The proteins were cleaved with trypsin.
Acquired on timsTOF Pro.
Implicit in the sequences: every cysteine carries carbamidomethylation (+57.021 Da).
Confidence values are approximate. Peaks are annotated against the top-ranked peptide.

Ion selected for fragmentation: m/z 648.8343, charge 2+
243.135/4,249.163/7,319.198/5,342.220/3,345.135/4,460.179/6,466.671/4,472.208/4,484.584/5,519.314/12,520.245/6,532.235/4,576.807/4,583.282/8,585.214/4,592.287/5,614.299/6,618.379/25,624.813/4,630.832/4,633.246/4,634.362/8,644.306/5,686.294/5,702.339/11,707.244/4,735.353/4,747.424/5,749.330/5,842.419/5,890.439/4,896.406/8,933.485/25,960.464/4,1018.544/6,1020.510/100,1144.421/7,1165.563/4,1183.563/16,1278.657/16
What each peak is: {"y3": 319.198, "y5": 519.314, "y6": 618.379, "y7": 747.424, "y9": 933.485, "y10": 1020.510, "y11": 1183.563, "y11^2": 592.287, "y11-H2O": 1165.563, "y11-H2O^2": 583.282, "b5-H2O": 532.235, "b9-H2O": 960.464, "a2": 249.163}
Top hit: LYSGEEVLSTAK [0.99]
Explained intensity: 60% | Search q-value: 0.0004 | Order not fixed by the main ion series: G4-E5, L8-S9, T10-K12